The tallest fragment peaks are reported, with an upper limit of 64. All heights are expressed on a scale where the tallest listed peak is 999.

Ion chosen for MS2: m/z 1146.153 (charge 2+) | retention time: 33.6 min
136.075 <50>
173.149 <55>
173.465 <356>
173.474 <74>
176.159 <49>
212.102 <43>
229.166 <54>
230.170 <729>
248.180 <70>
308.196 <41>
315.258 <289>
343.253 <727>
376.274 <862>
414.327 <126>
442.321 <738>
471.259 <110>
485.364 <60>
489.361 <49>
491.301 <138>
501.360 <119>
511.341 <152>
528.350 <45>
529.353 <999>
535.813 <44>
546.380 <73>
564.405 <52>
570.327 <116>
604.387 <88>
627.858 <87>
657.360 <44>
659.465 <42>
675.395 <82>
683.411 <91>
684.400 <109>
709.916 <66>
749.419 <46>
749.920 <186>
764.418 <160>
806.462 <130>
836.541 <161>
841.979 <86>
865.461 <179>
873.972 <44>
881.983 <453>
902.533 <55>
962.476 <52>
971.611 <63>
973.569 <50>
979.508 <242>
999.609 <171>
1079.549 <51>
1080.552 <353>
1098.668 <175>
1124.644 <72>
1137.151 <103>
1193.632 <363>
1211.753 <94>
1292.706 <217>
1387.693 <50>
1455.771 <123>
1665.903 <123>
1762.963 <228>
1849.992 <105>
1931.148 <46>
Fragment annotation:
* 136.075 = Imm-Y
* 230.170 = tag ion
* 308.196 = int(PPL)
* 315.258 = a_1
* 343.253 = b_1
* 376.274 = y_1
* 414.327 = a_2
* 442.321 = b_2
* 471.259 = int(PPLY)
* 491.301 = y_2
* 501.360 = a_3
* 511.341 = b_3-H2O
* 529.353 = b_3
* 570.327 = int(PPLYV)
* 604.387 = y_3
* 683.411 = int(PPLYVL)
* 764.418 = y_4
* 836.541 = b_6
* 865.461 = y_5
* 881.983 = y_13²⁺
* 962.476 = y_6-NH3
* 971.611 = a_7
* 979.508 = y_6
* 999.609 = b_7
* 1080.552 = y_7
* 1098.668 = b_8
* 1137.151 = precursor-H2O²⁺
* 1193.632 = y_8
* 1211.753 = b_9
* 1292.706 = y_9
* 1455.771 = y_10
* 1665.903 = y_12
* 1762.963 = y_13
* 1849.992 = y_14
Top candidate: [TMT6plex]-LVSPPLYVLTNTC[Carbamidomethyl]LDK[TMT6plex] - very strong
Chemical formula: C99[13C]8H177N21[15N]2O29S
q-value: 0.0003
Protein match: Eukaryotic translation initiation factor 2 subunit alpha (CTHT_0032740, G0S597)
Protein's organism: Chaetomium thermophilum
Precursor neutral mass: 2290.291 Da

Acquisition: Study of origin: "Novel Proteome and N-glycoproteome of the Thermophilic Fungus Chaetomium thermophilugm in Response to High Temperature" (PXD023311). The sample derives from Thermochaetoides thermophila. The sample: strain: CGMCC 3.17990; material: mycelium; medium: CCM medium; time: 3 days growth; temperature: 30, 50 and 55 °C mixed in one TMT set; fraction: 6. Peptides were generated by digestion with trypsin. For these measurements the instrument was Q Exactive Plus and fragmentation was done by HCD.